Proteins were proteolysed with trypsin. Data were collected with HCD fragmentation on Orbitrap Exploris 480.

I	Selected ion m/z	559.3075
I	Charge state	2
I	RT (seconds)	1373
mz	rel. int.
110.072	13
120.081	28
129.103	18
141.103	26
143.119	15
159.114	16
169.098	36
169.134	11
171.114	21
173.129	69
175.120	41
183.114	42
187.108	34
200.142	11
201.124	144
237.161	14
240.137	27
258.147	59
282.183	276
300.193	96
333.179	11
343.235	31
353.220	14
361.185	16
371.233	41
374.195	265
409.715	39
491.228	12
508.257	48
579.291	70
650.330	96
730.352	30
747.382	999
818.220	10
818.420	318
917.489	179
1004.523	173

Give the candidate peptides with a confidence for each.
ISVAPAAFGER
Estimated probability: 99%

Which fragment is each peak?
120.081 (imm F) | 141.103 (internal AP-28) | 143.119 (internal VA-28) | 159.114 (internal SV-28) | 169.098 (internal AP) | 171.114 (internal VA) | 173.129 (a(2)) | 175.120 (y(1)) | 183.114 (b(2)-18) | 187.108 (internal SV) | 201.124 (b(2)) | 240.137 (internal APA) | 258.147 (internal SVA) | 282.183 (b(3)-18) | 300.193 (b(3)) | 343.235 (a(4)) | 353.220 (b(4)-18) | 361.185 (y(3)) | 371.233 (b(4)) | 374.195 (y(7)^2) | 409.715 (y(8)^2) | 491.228 (y(4)-17) | 508.257 (y(4)) | 579.291 (y(5)) | 650.330 (y(6)) | 730.352 (y(7)-17) | 747.382 (y(7)) | 818.420 (y(8)) | 917.489 (y(9)) | 1004.523 (y(10))

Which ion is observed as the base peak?
The peak at m/z 747.382 is assigned to y(7), which represents the last 7 residues (PAAFGER), charge 1+.

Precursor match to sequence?
The calculated m/z equals 559.3037; accordingly, the error equals +6.9 ppm.